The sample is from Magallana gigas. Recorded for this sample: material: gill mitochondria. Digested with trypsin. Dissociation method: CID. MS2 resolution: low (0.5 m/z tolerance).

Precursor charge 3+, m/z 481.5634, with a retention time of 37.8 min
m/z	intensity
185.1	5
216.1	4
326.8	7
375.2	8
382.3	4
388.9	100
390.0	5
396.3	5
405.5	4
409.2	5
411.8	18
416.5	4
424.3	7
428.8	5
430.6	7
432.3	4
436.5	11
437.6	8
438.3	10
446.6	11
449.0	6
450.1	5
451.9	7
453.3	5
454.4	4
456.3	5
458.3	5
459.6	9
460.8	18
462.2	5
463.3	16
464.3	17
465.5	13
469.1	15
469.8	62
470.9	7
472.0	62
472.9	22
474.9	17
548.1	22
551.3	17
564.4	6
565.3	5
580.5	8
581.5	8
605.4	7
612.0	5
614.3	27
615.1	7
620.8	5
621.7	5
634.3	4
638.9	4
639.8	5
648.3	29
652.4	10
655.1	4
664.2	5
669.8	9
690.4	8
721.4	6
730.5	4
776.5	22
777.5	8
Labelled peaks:
551.3	y5
652.4	y6 +T
326.8	y6++
614.3	y10++
216.1	b2 +NT
458.3	b4 +NK
446.6	b7++ +FWT
Plausible peptides:
* NTNKFWTGMSEK (98%)
Modifications: none | Elemental formula: C63H95N17O20S | Theoretical neutral mass: 1441.6660 Da | Intensity explained: 11% | Cleavages seen: 4 of 11 | Order taken from the database: N1-T2, N3-K4, F5-W6, G8-K12